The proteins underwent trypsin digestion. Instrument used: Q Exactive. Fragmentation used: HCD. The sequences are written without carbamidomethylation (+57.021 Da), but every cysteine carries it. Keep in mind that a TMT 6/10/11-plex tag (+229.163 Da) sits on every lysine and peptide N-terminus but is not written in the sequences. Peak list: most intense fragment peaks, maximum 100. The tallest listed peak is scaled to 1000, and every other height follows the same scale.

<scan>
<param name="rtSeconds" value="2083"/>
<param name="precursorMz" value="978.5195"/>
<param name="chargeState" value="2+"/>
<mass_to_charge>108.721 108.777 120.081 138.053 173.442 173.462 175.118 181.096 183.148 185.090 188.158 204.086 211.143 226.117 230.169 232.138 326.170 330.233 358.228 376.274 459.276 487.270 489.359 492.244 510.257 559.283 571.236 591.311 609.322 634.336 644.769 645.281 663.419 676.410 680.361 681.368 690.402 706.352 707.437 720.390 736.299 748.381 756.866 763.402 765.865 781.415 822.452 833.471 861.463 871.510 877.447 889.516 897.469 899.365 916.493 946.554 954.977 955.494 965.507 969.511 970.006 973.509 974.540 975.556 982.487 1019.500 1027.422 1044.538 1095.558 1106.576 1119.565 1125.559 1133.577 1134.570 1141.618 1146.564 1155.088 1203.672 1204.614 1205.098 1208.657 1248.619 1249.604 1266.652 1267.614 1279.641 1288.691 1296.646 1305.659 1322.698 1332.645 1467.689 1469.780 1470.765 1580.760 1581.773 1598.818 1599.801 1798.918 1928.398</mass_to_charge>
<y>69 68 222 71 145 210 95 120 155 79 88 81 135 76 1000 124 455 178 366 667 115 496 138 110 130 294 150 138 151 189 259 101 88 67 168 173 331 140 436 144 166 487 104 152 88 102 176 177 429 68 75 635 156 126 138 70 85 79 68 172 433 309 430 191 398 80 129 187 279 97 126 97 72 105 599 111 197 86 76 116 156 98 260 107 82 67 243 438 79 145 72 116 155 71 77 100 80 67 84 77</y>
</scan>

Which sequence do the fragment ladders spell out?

In neutral form, the 2+ precursor at m/z 978.5195 has a mass of 1955.024 Da.

y series, C-terminal residue first, counted from water plus a proton (19.018):
y1 376.274: +357.256 = K(+229.16)
y2 489.359: +113.085 = L/I
y? 707.437: +218.078 = a gap (could be A + M(+15.99), or M + S, in either order)
y? 822.452: +115.015 = D
y? 982.487: +160.035 = C(+57.02)
y? 1095.558: +113.071 = L/I
y? 1208.657: +113.099 = L/I
y? 1322.698: +114.041 = N
y? 1469.780: +147.082 = F
y? 1598.818: +129.038 = E
What remains between the final y ion and the whole peptide (MH+)? 357.21 = Q with the terminal +229.16

b series, read from the N-terminus, beginning at a proton (1.007):
b1 358.228: +357.221 = Q with the terminal +229.16
b2 487.270: +129.042 = E
b3 634.336: +147.066 = F
b4 748.381: +114.045 = N
b5 861.463: +113.082 = L/I
b6 974.540: +113.077 = L/I
b7 1134.570: +160.030 = C(+57.02)
b8 1249.604: +115.034 = D
b? 1467.689: +218.085 = a gap (could be A + M(+15.99), or M + S, in either order)
b? 1580.760: +113.071 = L/I
Step from the final b ion to the whole peptide (MH+ - H2O): 357.26 = K(+229.16)

What the steps support is QEFNLLCD[218.085 Da]LK; they leave the rest open. Any L could be I.

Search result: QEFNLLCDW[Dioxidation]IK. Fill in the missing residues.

218.085 = W[Dioxidation] (calculated 218.069)
Whole peptide: calculated 1955.023 Da, measured 1955.024.

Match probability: 0.90
What each peak is:
376.27  y1 +K
489.36  y2 +I
707.44  y3 +W[Dioxidation]
822.45  y4 +D
982.49  y5 +C
1095.56  y6 +L
1208.66  y7 +L
1322.70  y8 +N
1469.78  y9 +F
1598.82  y10 +E
358.23  b1 +Q
487.27  b2 +E
634.34  b3 +F
748.38  b4 +N
861.46  b5 +L
974.54  b6 +L
1134.57  b7 +C
1249.60  b8 +D
1467.69  b9 +W[Dioxidation]
1580.76  b10 +I
690.40  y3-NH3
1305.66  y8-NH3
1581.77  y10-NH3
330.23  a1
459.28  a2
720.39  a4
833.47  a5
946.55  a6
1106.58  a7
969.51  parent-H2O(2+)
970.01  parent-NH3(2+)
120.08  imm F
230.17  tag ion